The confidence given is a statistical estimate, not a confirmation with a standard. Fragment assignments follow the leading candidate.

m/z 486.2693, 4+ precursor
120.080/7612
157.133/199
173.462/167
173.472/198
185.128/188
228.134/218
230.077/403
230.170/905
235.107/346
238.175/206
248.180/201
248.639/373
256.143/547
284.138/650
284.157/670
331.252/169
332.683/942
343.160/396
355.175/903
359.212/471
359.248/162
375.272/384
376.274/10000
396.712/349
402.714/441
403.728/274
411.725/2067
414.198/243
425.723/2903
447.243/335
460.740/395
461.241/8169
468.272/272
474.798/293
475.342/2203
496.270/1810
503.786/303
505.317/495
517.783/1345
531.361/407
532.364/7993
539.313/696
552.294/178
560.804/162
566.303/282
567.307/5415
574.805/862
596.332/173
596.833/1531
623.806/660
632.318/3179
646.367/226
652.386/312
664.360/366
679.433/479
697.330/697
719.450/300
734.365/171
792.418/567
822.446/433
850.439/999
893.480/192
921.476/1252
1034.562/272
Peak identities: 376.274: y1 +K[TMT6plex]; 475.342: y2 +V; 238.175: y2^2; 532.364: y3 +G; 679.433: y4 +F; 359.212: b1 +[TMT6plex]-E; 496.270: b2 +H; 248.639: b2^2; 567.307: b3 +A; 284.157: b3^2; 664.360: b4 +P; 332.683: b4^2; 850.439: b5 +W; 425.723: b5^2; 921.476: b6 +A; 461.241: b6^2; 1034.562: b7 +L; 517.783: b7^2; 574.805: b8^2 +N; 632.318: b9^2 +D; 734.365: b11^2 +FG; 359.248: y1-17; 623.806: b9-17^2; 468.272: a2; 539.313: a3; 822.446: a5; 893.480: a6; 157.133: internal-AL-28; 185.128: internal-AL; 228.134: internal-LN; 230.077: internal-ND; 256.143: internal-PW-28; 284.138: internal-PW; 343.160: internal-LND; 355.175: internal-APW; 414.198: internal-ALND; 697.330: internal-PWALND; 120.080: immonium F; 230.170: intact tag
Best candidate: [TMT6plex]-EHAPWALNDFGVK[TMT6plex]
Confidence in the match: 99%
PTMs: a TMT 6/10/11-plex tag on the N-terminus and a TMT 6/10/11-plex tag on K13
Molecular formula: C85[13C]8H138N20[15N]2O23
Monoisotopic mass: 1941.0514 Da
Explained intensity: 86%
Bond coverage: 12 of 12

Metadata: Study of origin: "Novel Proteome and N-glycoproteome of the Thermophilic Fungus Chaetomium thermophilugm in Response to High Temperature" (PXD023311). The sample was taken from Thermochaetoides thermophila. Experimental condition: strain: CGMCC 3.17990; material: mycelium; medium: CCM medium; time: 3 days growth; temperature: 30, 50 and 55 °C mixed in one TMT set; fraction: 6. The digesting enzyme was trypsin. The peptide ions were fragmented by HCD; the mass spectrometer was Q Exactive Plus.